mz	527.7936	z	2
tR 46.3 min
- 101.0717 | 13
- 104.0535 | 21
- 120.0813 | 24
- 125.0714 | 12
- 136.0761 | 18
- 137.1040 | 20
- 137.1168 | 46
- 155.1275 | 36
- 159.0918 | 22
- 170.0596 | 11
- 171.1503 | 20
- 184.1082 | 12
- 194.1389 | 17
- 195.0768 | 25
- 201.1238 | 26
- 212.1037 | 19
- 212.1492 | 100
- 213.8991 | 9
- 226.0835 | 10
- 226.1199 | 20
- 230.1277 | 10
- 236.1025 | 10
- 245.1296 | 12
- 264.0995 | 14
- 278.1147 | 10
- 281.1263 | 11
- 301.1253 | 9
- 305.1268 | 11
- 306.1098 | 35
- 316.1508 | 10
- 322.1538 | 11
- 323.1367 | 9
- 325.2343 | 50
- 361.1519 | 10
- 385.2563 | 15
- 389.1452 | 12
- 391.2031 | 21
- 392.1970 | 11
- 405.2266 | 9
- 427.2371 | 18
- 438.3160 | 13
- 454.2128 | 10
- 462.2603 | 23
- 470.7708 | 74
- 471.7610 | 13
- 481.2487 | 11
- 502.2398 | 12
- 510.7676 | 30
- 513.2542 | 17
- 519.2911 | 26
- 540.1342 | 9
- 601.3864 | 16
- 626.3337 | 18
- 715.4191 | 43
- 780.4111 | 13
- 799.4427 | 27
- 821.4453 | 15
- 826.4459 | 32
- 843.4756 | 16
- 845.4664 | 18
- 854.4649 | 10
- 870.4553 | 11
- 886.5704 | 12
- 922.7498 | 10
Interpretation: NPQNYLLGK[+8.0142] (confident)
PTMs: a heavy SILAC label on K9; Precursor error: +2.7 ppm; Backbone bonds with an ion: 8 of 8; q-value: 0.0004; Measured neutral mass: 1053.573 Da
Assigned peaks: imm(Q) at 101.07, imm(Y) at 136.08, y1-H2O at 137.12, y1 at 155.13, a2 at 184.11, y2-H2O at 194.14, b2-NH3 at 195.08, b2 at 212.10, y2 at 212.15, internal PQ at 226.12, internal NY at 278.11, b3-H2O at 322.15, b3-NH3 at 323.14, y3 at 325.23, y4 at 438.32, b4 at 454.21, y8-NH3^2+ at 462.26, y8^2+ at 470.77, y5 at 601.39, y6 at 715.42, y7-NH3 at 826.45, y7 at 843.48

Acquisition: organism=Homo sapiens. Experimental condition: strain: MKN-74; material: cells; health: stomach cancer; fraction: fraction 7. The digest was prepared with trypsin. MS2 spectra: HCD, acquired on Q Exactive.